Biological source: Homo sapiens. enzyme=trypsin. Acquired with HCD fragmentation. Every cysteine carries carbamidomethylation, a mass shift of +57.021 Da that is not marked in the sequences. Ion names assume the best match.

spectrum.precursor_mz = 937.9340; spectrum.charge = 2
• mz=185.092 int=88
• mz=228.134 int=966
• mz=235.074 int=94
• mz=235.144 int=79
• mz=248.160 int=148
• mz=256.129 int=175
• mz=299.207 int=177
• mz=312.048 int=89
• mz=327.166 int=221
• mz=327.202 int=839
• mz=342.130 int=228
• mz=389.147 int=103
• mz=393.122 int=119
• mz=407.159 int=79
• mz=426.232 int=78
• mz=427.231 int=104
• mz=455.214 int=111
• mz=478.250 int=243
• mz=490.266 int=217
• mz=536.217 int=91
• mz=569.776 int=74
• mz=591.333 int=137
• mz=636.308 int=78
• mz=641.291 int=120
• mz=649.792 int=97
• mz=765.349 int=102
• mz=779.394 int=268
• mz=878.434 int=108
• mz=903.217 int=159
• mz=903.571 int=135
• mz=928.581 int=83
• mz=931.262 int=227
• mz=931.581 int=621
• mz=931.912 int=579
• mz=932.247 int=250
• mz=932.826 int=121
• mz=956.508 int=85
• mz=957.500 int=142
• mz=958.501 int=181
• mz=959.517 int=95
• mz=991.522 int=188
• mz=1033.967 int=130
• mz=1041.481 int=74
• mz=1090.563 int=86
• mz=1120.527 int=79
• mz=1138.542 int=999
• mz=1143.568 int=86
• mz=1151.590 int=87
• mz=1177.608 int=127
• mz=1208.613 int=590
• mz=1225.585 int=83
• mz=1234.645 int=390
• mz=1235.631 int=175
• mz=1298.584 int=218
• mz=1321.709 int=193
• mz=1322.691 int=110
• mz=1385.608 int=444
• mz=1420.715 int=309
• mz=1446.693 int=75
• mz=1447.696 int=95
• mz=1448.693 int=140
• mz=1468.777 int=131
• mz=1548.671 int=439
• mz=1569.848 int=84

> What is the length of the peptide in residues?
Peptide length = 16 residues.

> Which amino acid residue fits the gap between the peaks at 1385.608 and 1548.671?
The residue mass of tyrosine (Y) is 163.063, which matches the gap of 163.063.

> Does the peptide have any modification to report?
Yes. Modification list: carbamylation on the N-terminus.

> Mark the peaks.
248.160 -> y2 +TK, 478.250 -> y4 +TE, 591.333 -> y5 +I, 779.394 -> y7 +GM, 1138.542 -> y10 +PFD, 569.776 -> y10²⁺, 1298.584 -> y11 +C, 649.792 -> y11²⁺, 1385.608 -> y12 +S, 1548.671 -> y13 +Y, 228.134 -> b2 +[Carbamyl]-IA, 327.202 -> b3 +V, 490.266 -> b4 +Y, 1120.527 -> y10-H2O, 299.207 -> a3

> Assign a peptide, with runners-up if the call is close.
#1 [Carbamyl]-IAVYSCPFDGMITETK [0.99]

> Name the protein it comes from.
T-complex protein 1 subunit theta (CCT8, P50990), residues 239 to 254.